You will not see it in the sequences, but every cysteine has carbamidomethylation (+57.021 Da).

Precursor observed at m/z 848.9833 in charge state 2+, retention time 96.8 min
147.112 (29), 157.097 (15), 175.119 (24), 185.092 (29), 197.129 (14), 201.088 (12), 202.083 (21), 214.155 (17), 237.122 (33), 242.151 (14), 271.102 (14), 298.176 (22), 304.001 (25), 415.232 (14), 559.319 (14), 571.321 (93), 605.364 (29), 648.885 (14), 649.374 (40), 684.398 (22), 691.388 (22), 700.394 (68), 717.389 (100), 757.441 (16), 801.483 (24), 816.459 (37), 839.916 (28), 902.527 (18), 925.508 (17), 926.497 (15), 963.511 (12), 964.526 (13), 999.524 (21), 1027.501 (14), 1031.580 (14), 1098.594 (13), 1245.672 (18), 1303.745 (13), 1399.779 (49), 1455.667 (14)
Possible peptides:
1. SPLPGTLETPVPTFLK, 90%
Modifications: none
Elemental formula: C80H129N17O23
Calculated mass: 1695.9447 Da
Precursor mass error: +4.3 ppm
Backbone bonds with an ion: 7 of 15
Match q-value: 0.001
Protein match: Nestin (NES, A0AAA9SDR8)
Position in protein: 358-373
Neutral mass: 1695.952 Da
Specificity: one end was not made by the enzyme
Order taken from the database: S1-P2, P4-L7, P10-V11, P12-L15
Annotation:
147.11: y1
157.10: a2
185.09: b2
298.18: b3
605.36: y5
691.39: y13-H2O 2+
700.39: y13 2+
801.48: y7
902.53: y8
1031.58: y9
1399.78: y13

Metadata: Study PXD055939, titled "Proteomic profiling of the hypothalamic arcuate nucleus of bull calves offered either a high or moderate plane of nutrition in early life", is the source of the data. Sample from Bos taurus. The study asks how a high versus moderate plane of nutrition from 2 to 12 weeks of age affects the proteome of the hypothalamic arcuate nucleus in dairy bull calves, in the context of earlier reproductive development. Arcuate nucleus tissue was collected at 12 weeks of age from calves in both diet groups and analysed by label-free proteomics, alongside miRNA and mRNA sequencing. Recorded for this sample: material: hypothalamic arcuate nucleus. The digest was prepared with trypsin. Recorded with HCD fragmentation (instrument: Q Exactive HF).